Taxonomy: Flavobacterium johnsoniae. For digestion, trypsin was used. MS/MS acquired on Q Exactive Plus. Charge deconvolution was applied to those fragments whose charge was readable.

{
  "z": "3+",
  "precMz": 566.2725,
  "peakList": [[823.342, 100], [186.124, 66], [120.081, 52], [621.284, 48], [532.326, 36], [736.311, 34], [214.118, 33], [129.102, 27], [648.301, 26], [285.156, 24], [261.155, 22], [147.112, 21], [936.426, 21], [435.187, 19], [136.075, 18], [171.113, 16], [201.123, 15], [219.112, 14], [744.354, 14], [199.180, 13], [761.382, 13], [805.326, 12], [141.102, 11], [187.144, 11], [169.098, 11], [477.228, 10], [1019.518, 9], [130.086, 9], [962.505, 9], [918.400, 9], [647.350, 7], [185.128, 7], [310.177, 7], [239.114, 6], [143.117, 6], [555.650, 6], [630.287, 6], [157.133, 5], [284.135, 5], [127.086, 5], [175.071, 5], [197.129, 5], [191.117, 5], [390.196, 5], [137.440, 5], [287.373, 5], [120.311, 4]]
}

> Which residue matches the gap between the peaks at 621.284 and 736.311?
Taking the difference yields 115.027, in agreement with aspartate (D), residue mass 115.027.

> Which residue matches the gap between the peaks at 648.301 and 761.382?
Gap: 113.081 | Match: leucine or isoleucine (L/I) | Residue mass: 113.084

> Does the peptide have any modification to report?
No, nothing to report.

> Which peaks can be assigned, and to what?
| m/z | ion |
|---|---|
| 147.112 | y1 +K |
| 261.155 | y2 +N |
| 390.196 | y3 +E |
| 477.228 | y4 +S |
| 621.284 | y6 +GS |
| 736.311 | y7 +D |
| 823.342 | y8 +S |
| 936.426 | y9 +L |
| 214.118 | b2 +NV |
| 285.156 | b3 +A |
| 648.301 | b6 +FTD |
| 761.382 | b7 +I |
| 129.102 | y1-H2O |
| 130.086 | y1-NH3 |
| 805.326 | y8-H2O |
| 630.287 | b6-H2O |
| 744.354 | b7-NH3 |
| 186.124 | a2 |
| 143.117 | internal-VA-CO |
| 171.113 | internal-VA |
| 175.071 | internal-SS |
| 191.117 | internal-AF-CO |
| 201.123 | internal-LS |
| 219.112 | internal-AF |
| 435.187 | internal-AFTD |
| 120.081 | immonium F |

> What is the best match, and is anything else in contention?
  NVAFTDILSDGSSENK, probability 99%

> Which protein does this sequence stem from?
TonB-dependent receptor (BKM63_07250, A0A1J7BVF0), residues 703 to 718 (not unique: other genes encoding it, 1).

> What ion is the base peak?
The m/z 823.342 peak is y8, meaning the last 8 residues (SDGSSENK), charge 1+.